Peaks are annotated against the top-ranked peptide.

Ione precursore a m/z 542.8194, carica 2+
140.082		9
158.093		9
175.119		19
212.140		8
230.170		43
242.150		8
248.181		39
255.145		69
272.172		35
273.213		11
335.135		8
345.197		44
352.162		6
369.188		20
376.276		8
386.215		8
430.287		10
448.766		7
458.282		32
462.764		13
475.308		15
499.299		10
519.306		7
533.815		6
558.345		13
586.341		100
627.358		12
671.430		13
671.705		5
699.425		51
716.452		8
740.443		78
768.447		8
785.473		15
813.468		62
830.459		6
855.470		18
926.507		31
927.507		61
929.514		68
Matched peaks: 158.09 is y1-NH3; 175.12 is y1; 230.17 is whole tag; 242.15 is LQ internal; 255.15 is y2-NH3; 272.17 is y2; 345.20 is b1; 369.19 is y3-NH3; 386.22 is y3; 430.29 is a2; 458.28 is b2; 499.30 is y4; 533.82 is prec-H2O++; 558.35 is a3; 586.34 is b3; 627.36 is y5; 671.43 is a4; 699.43 is b4; 740.44 is y6; 785.47 is a5; 813.47 is b5
Top hit: (tmt)-DLQLNPR, near certain
Elemental formula: C44[13C]4H82N13[15N]O14
Monoisotopic mass: 1083.6239 Da
Error: +0.3 ppm
Explained intensity: 66%
Source protein: Splicing factor 3B subunit 3 (Sf3b3, Q9W0M7)
Residues: 922-928
Organism: Drosophila melanogaster
Order taken from the database: none

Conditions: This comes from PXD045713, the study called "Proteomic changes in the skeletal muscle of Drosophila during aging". The origin of the sample is Drosophila melanogaster. The sample: run type: fraction series; strain: w1118; material: thorax (skeletal muscle), male; mixed conditions: age 1 week and 8 weeks; fraction: 15. The protein sample was treated with trypsin for digestion. The instrument in this experiment was Orbitrap Fusion; ions were fragmented by HCD.